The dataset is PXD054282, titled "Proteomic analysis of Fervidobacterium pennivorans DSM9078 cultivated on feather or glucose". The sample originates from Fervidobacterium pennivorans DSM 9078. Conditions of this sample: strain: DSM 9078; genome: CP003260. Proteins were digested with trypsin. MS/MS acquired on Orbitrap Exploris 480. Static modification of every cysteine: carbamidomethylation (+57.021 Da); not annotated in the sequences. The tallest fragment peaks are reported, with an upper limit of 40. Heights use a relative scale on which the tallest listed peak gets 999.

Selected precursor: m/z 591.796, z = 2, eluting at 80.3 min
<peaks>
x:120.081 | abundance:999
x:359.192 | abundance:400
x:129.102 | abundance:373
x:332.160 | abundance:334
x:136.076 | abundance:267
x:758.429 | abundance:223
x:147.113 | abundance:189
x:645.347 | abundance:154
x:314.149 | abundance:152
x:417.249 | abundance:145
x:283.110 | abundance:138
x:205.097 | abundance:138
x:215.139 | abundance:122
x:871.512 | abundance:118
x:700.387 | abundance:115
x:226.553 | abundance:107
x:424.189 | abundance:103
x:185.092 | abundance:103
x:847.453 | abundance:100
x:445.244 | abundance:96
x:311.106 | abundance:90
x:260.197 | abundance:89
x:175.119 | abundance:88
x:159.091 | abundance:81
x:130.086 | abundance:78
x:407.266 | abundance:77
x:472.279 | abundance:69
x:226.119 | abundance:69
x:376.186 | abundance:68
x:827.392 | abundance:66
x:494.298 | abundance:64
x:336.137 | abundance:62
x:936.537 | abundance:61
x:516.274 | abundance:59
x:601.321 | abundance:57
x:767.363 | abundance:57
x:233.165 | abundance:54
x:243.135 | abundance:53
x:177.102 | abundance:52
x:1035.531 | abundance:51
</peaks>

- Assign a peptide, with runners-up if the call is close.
  * FGMFVEIPDK | 99%

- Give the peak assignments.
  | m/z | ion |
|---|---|
| 147.113 | y1 |
| 359.192 | y3 |
| 472.279 | y4 |
| 601.321 | y5 |
| 700.387 | y6 |
| 847.453 | y7 |
| 205.097 | b2 |
| 336.137 | b3 |
| 129.102 | y1-H2O |
| 130.086 | y1-NH3 |
| 177.102 | a2 |
| 215.139 | int. EI-CO |
| 243.135 | int. EI |
| 376.186 | int. FVE |
| 120.081 | immonium F |